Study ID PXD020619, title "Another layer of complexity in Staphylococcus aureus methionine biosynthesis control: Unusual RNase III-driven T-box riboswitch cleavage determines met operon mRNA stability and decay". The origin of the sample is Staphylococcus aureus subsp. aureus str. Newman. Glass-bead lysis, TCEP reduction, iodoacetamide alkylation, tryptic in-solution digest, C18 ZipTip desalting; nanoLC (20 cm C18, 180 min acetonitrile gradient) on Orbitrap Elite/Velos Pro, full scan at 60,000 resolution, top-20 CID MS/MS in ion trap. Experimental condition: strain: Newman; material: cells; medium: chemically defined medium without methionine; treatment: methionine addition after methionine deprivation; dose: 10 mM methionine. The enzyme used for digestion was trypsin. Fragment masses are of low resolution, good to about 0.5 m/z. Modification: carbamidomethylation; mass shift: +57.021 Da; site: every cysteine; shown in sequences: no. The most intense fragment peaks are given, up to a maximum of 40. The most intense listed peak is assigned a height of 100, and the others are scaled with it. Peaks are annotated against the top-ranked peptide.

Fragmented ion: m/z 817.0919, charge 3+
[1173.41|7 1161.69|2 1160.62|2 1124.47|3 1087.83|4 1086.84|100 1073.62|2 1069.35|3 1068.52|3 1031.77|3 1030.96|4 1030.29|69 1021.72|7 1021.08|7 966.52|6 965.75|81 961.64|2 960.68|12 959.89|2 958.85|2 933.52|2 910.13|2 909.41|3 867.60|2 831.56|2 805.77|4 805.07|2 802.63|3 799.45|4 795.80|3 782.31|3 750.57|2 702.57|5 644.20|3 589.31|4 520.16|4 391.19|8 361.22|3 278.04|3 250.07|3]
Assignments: 933.52 (y9); 702.57 (y13²⁺); 867.60 (y16²⁺); 965.75 (y18²⁺); 1030.29 (y19²⁺); 1086.84 (y20²⁺); 278.04 (b2); 391.19 (b3); 520.16 (b4); 250.07 (a2)
Likeliest peptide: NYIEPVSDQIIEDNLGGIFGKK [very likely]
Mods: none; Elemental formula: C110H173N27O36; Explained intensity: 71%; Bond coverage: 6 of 21; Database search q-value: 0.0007; Species: Staphylococcus aureus; Observed mass: 2448.254 Da